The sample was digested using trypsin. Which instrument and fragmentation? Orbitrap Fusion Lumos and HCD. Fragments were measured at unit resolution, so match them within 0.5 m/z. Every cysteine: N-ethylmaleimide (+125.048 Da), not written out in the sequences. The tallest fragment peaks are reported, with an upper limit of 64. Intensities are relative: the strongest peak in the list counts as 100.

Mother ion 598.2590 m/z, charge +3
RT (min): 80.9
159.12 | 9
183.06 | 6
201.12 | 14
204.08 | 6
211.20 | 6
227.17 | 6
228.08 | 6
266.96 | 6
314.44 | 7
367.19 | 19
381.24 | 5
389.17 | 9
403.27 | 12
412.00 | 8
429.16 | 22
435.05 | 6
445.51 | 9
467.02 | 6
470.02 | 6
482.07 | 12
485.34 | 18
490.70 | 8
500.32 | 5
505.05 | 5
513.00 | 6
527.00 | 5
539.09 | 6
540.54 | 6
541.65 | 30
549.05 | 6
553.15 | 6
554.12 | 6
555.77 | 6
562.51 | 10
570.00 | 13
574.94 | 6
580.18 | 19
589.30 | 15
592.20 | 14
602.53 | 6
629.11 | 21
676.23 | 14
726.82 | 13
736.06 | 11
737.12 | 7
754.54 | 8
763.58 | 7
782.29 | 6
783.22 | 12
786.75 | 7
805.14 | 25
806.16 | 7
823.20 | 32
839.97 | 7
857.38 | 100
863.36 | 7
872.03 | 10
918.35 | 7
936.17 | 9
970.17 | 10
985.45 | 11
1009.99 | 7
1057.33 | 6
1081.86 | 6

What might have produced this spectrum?
EHPAWDSLCFDYGK
Match probability: 0.99

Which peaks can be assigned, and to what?
159.12: imm(W)
204.08: y2
266.96: b2
367.19: y3
403.27: b7-18^2
412.00: b7^2
429.16: y6^2
435.05: b4
482.07: y4
592.20: p-18^3
629.11: y5
736.06: b6
805.14: b7-18
806.16: b7-18 13C
823.20: b7
857.38: y6
918.35: b8-18
936.17: b8
970.17: y7
1057.33: y8